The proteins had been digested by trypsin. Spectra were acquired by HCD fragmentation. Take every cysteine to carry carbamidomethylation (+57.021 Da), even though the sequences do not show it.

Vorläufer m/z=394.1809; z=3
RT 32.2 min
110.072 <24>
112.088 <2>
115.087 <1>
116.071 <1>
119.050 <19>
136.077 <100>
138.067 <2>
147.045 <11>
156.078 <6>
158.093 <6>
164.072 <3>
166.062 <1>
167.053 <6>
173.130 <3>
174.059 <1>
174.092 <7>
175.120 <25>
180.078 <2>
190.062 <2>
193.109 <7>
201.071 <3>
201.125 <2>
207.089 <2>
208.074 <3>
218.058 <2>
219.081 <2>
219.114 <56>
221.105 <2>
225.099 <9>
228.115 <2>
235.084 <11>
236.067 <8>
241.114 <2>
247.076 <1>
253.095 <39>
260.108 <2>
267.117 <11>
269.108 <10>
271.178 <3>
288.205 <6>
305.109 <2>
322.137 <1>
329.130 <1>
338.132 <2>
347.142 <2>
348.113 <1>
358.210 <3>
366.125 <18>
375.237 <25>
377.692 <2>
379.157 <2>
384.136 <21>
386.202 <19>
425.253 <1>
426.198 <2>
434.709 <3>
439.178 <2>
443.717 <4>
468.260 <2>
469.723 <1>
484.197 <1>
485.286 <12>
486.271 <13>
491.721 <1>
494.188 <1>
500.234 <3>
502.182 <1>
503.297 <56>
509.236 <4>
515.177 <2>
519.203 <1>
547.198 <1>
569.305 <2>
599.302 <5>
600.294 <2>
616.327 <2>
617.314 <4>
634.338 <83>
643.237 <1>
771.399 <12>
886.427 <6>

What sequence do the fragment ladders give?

Since the precursor at m/z 394.1809 has charge 3+, its neutral mass is 1179.521 Da.

The y series is read from the C-terminus and starts from water plus a proton (19.018):
y1 175.120: +156.102 = R
y2 288.205: +113.085 = L/I
y3 375.237: +87.032 = S
y4 503.297: +128.060 = Q
y5 634.338: +131.041 = M
y6 771.399: +137.061 = H
y7 886.427: +115.028 = possibly D
Delta (MH+ - last y): 294.10 = a gap (could be F + M(+15.99), or M + Y, in either order)

Partial sequence: <294.10><115.028>HMQSLR. I and L are not distinguished.

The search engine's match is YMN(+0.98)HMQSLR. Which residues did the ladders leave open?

294.10 Da is YM, whose residues add up to 294.104.
115.028 Da is N(+0.98), whose residues add up to 115.027.
Calculated mass 1179.516 Da; observed 1179.521 Da.

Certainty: 0.99
Identified fragments: 110.072: imm. H, 112.088: imm. R-NH3, 136.077: imm. Y, 158.093: y1-NH3, 173.130: internal SL-CO, 175.120: y1, 201.125: internal SL, 219.081: internal MN(+0.98)-CO, 225.099: internal N(+0.98)H-CO, 241.114: internal HM-CO, 247.076: internal MN(+0.98), 253.095: internal N(+0.98)H, 260.108: internal MQ, 267.117: a2, 269.108: internal HM, 271.178: y2-NH3, 288.205: y2, 329.130: internal MQS-H2O, 347.142: internal MQS, 358.210: y3-NH3, 375.237: y3, 377.692: y6-NH3 2+, 384.136: internal MN(+0.98)H, 386.202: y6 2+, 434.709: y7-H2O 2+, 443.717: y7 2+, 484.197: internal HMQS, 485.286: y4-H2O, 486.271: y4-NH3, 500.234: y8-H2O 2+, 503.297: y4, 509.236: y8 2+, 515.177: internal MN(+0.98)HM, 519.203: a4, 547.198: b4, 616.327: y5-H2O, 617.314: y5-NH3, 634.338: y5, 771.399: y6, 886.427: y7